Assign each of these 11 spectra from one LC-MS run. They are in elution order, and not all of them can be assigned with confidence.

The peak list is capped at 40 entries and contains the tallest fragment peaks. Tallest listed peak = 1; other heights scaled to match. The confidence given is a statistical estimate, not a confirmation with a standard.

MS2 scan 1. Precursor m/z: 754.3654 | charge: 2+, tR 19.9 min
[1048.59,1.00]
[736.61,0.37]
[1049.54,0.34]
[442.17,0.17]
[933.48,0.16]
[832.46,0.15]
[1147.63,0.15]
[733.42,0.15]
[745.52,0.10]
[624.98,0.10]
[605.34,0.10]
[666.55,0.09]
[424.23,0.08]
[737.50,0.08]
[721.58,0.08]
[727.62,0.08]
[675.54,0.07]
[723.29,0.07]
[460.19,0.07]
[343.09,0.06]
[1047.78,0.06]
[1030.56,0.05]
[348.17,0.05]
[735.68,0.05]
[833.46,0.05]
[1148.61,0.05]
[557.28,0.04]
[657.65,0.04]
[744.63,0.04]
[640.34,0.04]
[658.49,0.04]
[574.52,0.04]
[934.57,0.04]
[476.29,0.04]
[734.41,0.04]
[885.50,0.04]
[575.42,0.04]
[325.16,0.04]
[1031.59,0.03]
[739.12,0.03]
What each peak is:
y4 348.17
y5 476.29
y6 605.34
y7 733.42
y8 832.46
y9 933.48
y10 1048.59
y11 1147.63
y11 2+ 574.52
y12 2+ 624.98
y13 2+ 675.54
b5 460.19
y10-H2O 1030.56
y13-H2O 2+ 666.55
b4-H2O 343.09
b5-H2O 442.17
b6-H2O 557.28
b9-H2O 885.50
precursor-H2O 2+ 745.52
y7 M+1 734.41
y8 M+1 833.46
y9 M+1 934.57
y10 M+1 1049.54
y11 M+1 1148.61
Rank 1: TGTTVN[+0.9840]TVQEQGSGK
Certainty: good
Other possibilities: none close
Bonds covered: 10 of 14

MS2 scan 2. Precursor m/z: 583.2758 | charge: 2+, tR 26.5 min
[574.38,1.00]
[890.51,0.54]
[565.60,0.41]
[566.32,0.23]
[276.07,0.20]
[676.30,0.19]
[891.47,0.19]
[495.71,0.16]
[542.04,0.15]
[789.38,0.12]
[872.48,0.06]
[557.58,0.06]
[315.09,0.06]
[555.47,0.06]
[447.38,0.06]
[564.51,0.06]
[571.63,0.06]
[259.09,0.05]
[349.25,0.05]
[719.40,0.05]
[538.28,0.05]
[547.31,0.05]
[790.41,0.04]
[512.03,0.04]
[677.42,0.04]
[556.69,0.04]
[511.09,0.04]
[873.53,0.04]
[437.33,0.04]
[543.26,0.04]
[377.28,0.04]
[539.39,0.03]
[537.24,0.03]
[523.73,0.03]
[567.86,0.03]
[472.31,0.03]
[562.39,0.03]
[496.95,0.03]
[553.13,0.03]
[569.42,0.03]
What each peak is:
y4 447.38
y5 562.39
y6 676.30
y7 789.38
y8 890.51
b2 276.07
b3 377.28
b6 719.40
b8 891.47
y8-H2O 872.48
b2-NH3 259.09
b4-H2O 472.31
a3 349.25
precursor-H2O 2+ 574.38
y6 M+1 677.42
y7 M+1 790.41
Rank 1: FQTINDN[+0.9840]GQK
Certainty: firm
Other possibilities: none close
Bonds covered: 6 of 9

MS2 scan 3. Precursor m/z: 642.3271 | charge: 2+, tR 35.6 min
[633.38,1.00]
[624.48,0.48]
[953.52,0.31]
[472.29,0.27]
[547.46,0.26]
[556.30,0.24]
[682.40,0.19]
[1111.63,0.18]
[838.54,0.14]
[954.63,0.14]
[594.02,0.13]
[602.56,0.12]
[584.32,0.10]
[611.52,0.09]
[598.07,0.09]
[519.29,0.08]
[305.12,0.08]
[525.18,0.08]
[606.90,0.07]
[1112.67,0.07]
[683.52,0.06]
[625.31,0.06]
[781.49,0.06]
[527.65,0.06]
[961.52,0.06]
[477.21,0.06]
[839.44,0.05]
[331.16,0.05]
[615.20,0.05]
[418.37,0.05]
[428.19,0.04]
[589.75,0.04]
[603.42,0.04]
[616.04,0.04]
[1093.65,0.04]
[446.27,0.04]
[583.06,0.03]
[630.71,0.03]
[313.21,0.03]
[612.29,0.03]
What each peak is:
y3 305.12
y4 418.37
y5 519.29
y6 682.40
y7 781.49
y8 838.54
y9 953.52
y9 2+ 477.21
y11 1111.63
y11 2+ 556.30
y12 2+ 606.90
b4 331.16
b5 446.27
y11-H2O 1093.65
y11-H2O 2+ 547.46
y12-H2O 2+ 598.07
b4-H2O 313.21
b5-H2O 428.19
b7-H2O 584.32
b10-H2O 961.52
precursor-H2O 2+ 633.38
y6 M+1 683.52
y8 M+1 839.44
y9 M+1 954.63
y11 M+1 1112.67
Rank 1: ATGTN[+0.9840]GVYTIGTK
Certainty: firm
Other possibilities: none close
Bonds covered: 9 of 12

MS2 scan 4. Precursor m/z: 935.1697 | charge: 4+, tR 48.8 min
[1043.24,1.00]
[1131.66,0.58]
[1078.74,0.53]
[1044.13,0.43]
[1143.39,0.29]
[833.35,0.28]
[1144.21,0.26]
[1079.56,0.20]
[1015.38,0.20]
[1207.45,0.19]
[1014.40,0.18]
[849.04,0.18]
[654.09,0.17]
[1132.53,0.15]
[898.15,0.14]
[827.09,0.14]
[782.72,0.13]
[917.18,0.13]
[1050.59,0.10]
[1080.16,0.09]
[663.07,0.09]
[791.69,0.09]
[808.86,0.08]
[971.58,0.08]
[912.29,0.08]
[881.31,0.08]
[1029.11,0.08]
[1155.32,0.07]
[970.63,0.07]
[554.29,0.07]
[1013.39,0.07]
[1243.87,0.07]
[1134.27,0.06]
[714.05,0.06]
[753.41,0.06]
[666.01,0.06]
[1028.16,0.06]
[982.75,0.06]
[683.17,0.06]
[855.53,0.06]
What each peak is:
y18 2+ 1014.40
y19 2+ 1043.24
y21 2+ 1143.39
y22 2+ 1207.45
y27 3+ 970.63
y28 3+ 1013.39
y31 3+ 1131.66
b12 2+ 663.07
b14 2+ 791.69
b15 2+ 827.09
b16 2+ 855.53
b5-H2O 554.29
b6-NH3 683.17
b19-H2O 2+ 1028.16
y20 2+ or b30 3+ 1078.74
Rank 1: ESEPEQKPVDNAQEAGFSEGEAETESEAKELDTR isolated at M+1
Certainty: good
Other possibilities: none close
Bonds covered: 8 of 33

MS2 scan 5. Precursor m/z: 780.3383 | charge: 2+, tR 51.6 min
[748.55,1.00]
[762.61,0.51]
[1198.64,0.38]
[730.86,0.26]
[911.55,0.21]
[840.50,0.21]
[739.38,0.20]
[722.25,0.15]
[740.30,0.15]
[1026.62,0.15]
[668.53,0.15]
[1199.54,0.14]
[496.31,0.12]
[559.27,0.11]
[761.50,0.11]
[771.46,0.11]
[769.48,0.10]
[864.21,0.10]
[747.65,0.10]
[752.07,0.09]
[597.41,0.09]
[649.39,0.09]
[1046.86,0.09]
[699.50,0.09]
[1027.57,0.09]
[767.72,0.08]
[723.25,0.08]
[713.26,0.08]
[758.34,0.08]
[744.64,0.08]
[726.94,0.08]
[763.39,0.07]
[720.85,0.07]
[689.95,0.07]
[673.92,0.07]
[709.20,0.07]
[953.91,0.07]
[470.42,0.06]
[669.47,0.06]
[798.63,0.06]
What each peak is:
y4 496.31
y5 597.41
y6 668.53
y7 739.38
y8 840.50
y9 911.55
y10 1026.62
y12 1198.64
y14 2+ 730.86
b6 649.39
precursor-H2O 2+ 771.46
y6 M+1 669.47
y10 M+1 1027.57
y12 M+1 1199.54
Rank 1: VN[+0.9840]M[+15.9949]GDDATAATAFMK
Certainty: fair
Other possibilities: none close

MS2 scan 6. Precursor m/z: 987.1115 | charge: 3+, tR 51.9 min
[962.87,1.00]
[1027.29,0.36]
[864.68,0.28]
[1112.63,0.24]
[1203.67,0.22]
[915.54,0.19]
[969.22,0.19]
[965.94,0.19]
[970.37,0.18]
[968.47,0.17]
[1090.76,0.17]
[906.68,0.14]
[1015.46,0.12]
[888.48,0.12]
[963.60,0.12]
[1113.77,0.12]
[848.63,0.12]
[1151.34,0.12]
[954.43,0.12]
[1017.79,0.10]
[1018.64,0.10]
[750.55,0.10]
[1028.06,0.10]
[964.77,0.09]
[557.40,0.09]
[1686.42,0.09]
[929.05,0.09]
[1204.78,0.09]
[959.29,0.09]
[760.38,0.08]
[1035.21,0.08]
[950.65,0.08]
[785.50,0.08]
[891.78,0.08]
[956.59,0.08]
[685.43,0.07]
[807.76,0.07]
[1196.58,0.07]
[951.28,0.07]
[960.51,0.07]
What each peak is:
y6 685.43
y9 1015.46
y10 1112.63
y16 2+ 864.68
y18 2+ 962.87
y19 2+ 1027.29
y21 2+ 1151.34
b7 906.68
b7-H2O 888.48
b17-H2O 2+ 963.60
a10 1203.67
y10 M+1 1113.77
Rank 1: TNQQWTFEPVSGNNDQPSDQPSEQPK isolated at M+1
Certainty: fair
Other possibilities: TNQQWTFEPVSGNN[+0.9840]DQPSDQPSEQPK [speculative]; TNQQWTFEPVSGN[+0.9840]NDQPSDQPSEQPK [speculative]
The 1 Da shift has two readings: isotope or deamidation.

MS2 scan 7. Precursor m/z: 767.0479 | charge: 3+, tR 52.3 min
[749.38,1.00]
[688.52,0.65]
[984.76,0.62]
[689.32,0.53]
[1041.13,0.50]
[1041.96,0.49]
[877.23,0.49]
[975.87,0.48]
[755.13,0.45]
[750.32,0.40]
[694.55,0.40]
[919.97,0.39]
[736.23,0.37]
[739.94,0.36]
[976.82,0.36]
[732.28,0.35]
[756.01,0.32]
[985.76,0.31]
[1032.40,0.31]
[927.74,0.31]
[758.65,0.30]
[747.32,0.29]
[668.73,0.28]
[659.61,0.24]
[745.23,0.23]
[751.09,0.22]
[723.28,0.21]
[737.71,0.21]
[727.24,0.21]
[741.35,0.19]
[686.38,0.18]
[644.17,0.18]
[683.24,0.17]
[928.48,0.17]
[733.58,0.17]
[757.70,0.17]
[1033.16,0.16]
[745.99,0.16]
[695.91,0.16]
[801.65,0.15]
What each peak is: none made
Rank 1: no peptide assigned

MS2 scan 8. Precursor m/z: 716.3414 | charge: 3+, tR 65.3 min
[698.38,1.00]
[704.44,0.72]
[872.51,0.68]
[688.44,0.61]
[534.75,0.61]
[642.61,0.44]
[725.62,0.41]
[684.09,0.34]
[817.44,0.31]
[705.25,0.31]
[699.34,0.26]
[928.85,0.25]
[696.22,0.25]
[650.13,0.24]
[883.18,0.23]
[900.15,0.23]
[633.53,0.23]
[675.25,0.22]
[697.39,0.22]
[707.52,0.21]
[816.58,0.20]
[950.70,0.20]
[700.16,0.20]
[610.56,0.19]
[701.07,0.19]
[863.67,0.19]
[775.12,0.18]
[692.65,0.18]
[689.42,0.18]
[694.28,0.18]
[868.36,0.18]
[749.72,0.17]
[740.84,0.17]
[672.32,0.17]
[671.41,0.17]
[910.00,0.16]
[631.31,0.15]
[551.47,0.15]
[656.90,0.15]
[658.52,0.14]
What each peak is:
y6 631.31
y7 688.44
y8 817.44
y12 2+ 642.61
b6 650.13
b16 2+ 872.51
b17 2+ 928.85
y7-NH3 671.41
y14 2+ or b14-H2O 2+ 749.72
y7 M+1 689.42
Rank 1: NN[+0.9840]TGYVLTYSDTEGNIIGSK
Certainty: tentative
Other possibilities: N[+0.9840]NTGYVLTYSDTEGNIIGSK [tentative]
The doubt is over which residue is modified.

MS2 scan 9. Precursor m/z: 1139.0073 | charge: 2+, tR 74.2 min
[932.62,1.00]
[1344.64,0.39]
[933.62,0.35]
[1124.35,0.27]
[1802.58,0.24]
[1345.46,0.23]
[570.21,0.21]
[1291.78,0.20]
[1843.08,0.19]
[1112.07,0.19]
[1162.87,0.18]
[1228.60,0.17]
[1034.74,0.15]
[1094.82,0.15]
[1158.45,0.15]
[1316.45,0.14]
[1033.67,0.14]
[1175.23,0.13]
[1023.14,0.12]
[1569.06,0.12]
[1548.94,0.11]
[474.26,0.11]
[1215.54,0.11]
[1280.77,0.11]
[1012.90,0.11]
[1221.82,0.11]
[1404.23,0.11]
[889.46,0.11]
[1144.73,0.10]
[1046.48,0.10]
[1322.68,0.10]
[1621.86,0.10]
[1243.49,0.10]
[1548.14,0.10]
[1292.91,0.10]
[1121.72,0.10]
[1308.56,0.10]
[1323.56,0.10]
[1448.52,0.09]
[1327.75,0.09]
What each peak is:
y4 474.26
y8 932.62
y9 1033.67
y10 1162.87
y11 1291.78
b10 1243.49
b11 1344.64
y10-H2O 1144.73
y14-NH3 1621.86
a10 1215.54
y8 M+1 933.62
y11 M+1 1292.91
b11 M+1 1345.46
Rank 1: TMFEEAM[+15.9949]EEETPFTIGELR isolated at M+1
Certainty: fair
Other possibilities: TM[+15.9949]FEEAMEEETPFTIGELR isolated at M+1 [speculative]
The doubt is over which residue is modified.

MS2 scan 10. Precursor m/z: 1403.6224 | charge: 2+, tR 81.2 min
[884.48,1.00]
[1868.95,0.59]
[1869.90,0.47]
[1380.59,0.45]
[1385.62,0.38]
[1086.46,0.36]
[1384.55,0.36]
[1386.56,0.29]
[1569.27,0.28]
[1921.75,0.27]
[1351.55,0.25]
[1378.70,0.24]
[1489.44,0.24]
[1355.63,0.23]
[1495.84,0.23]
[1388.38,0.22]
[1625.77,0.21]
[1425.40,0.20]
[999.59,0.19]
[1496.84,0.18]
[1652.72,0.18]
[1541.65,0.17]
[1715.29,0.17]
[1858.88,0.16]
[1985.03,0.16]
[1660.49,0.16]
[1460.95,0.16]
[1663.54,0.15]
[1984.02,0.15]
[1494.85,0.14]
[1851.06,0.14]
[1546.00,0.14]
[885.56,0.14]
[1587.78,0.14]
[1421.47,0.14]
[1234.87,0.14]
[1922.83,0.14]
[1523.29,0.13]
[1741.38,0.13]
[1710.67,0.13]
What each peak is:
y8 884.48
y9 999.59
y10 1086.46
y12 1380.59
y13 1495.84
y16 1868.95
y17 1984.02
b12 1425.40
b16 1921.75
y8 M+1 885.56
y13 M+1 1496.84
y16 M+1 1869.90
b16 M+1 1922.83
y17 M+1 1985.03
Rank 1: IETVEYSDPFEDFFSDPFGGFFGR isolated at M+1
Certainty: good
Other possibilities: none close
Bonds covered: 7 of 23

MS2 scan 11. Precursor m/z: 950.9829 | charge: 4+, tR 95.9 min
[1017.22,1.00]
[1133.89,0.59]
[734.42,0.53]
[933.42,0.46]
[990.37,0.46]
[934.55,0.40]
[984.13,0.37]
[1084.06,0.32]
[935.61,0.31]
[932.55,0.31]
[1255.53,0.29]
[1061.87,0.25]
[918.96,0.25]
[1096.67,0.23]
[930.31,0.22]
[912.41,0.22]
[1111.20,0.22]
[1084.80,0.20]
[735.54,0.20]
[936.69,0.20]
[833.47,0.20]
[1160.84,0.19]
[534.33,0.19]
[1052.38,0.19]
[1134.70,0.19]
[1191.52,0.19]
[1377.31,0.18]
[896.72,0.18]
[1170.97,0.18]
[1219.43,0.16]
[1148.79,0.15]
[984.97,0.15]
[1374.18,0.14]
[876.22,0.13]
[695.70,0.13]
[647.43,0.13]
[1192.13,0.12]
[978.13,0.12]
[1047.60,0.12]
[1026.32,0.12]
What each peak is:
y5 534.33
y6 647.43
y7 734.42
y8 833.47
y10 1047.60
b10 896.72
b15 2+ 695.70
b22 2+ 1084.06
b23 2+ 1133.89
b24 2+ 1191.52
b26 2+ 1255.53
b28 2+ 1377.31
b35 3+ 1170.97
y7 M+1 735.54
Rank 1: RAAAGSGVIISADGYIVTNNHVVDGADELTVSLNEGSK isolated at M+1
Certainty: good
Other possibilities: none close
Bonds covered: 12 of 37

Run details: The proteins were cleaved with trypsin. Fragmentation used: CID. Fragment tolerance: 0.5 m/z.